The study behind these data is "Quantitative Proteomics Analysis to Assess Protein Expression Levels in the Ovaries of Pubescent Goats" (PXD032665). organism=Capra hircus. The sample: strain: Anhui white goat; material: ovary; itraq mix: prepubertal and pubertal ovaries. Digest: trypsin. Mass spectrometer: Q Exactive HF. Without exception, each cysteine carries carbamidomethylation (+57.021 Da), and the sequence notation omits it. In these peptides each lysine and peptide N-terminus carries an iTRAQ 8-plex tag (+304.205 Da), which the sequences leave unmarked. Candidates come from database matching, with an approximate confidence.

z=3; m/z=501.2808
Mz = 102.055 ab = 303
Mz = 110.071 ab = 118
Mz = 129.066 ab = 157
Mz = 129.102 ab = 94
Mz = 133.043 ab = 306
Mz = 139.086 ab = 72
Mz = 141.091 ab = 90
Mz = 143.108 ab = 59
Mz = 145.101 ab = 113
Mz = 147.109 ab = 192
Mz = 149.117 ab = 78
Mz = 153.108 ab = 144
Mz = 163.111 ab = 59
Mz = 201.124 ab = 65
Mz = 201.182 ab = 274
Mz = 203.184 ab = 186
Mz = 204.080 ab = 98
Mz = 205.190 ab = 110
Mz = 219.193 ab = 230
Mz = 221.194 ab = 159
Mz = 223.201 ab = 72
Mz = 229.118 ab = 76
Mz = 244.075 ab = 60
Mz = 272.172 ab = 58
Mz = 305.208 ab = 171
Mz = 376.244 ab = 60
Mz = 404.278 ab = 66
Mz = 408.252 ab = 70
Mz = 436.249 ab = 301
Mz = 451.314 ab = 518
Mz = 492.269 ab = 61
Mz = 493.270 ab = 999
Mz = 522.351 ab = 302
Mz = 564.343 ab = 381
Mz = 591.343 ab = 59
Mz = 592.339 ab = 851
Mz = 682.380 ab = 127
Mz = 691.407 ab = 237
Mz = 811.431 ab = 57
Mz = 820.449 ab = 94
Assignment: MGVVECAK
Reliability: 99%
Also possible: -
Modifications: only the fixed ones; Molecular formula: C50[13C]14H112N16[15N]2O18S2; Precursor mass error: -3.2 ppm; Explained intensity: 63%; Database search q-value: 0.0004; Neutral mass: 1500.821 Da
Fragment ions:
493.270	b2
592.339	b3
451.314	y1
564.343	a3
133.043	C(cam) immonium
102.055	E immonium
522.351	y2
436.249	b1
691.407	b4
305.208	cleaved tag
682.380	y3
820.449	b5
229.118	int VE
408.252	a1